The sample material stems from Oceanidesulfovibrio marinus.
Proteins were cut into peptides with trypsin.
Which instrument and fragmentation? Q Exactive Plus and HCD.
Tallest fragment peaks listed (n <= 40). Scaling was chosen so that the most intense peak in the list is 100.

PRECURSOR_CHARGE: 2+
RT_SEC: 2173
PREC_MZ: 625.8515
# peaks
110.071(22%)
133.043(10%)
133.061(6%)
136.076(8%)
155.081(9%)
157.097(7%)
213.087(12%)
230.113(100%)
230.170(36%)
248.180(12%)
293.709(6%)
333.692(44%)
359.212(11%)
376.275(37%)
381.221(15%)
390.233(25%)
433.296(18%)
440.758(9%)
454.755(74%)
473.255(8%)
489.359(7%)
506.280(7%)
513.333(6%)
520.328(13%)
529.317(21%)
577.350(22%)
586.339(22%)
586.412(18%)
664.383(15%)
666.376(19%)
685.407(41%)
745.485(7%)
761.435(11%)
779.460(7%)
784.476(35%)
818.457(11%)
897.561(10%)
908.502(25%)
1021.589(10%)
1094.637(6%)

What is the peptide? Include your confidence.
(tmt)-ALDHLEIPN
Match confidence: 99%

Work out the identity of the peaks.
110.071 imm. H, 133.061 y1, 213.087 y2-NH3, 230.113 y2, 230.170 intact tag, 333.692 b4++, 390.233 b5++, 454.755 b6++, 529.317 b3, 666.376 b4, 779.460 b5, 908.502 b6, 1021.589 b7

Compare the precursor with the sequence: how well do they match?
Calculated m/z: 625.8507; error: +1.2 ppm.

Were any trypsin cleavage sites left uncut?
No.

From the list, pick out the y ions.
y1 and y2.